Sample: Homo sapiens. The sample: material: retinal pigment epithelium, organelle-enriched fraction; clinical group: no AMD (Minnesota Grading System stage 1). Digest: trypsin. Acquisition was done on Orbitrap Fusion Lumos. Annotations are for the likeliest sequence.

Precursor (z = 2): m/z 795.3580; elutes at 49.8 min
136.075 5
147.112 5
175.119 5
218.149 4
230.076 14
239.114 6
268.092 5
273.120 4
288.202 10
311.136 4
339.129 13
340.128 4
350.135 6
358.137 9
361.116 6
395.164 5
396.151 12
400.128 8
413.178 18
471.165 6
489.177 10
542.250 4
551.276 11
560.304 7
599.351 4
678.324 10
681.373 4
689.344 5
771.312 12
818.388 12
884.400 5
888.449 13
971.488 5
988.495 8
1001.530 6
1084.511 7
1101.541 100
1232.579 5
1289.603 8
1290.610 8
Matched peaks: 147.112 y1, 218.149 y2, 230.076 b3, 340.128 b5-18, 358.137 b5, 471.165 b6-18, 489.177 b6, 551.276 y10^2, 560.304 y5, 689.344 y6, 818.388 y7, 988.495 y9, 1084.511 y10-17, 1101.541 y10, 1232.579 y11, 1289.603 y12, 1290.610 y12 M+1
Proposed peptides:
1. GGDAGMP(+15.99)GIEENDLAK, 99%
Theoretical neutral mass: 1588.7039 Da | Precursor error: -1.5 ppm | Bonds covered: 10 of 15 | Source protein: Protein GOLM2 (GOLM2, Q6P4E1) | Position in protein: 246-261 | Species: Homo sapiens | Neutral mass: 1588.701 Da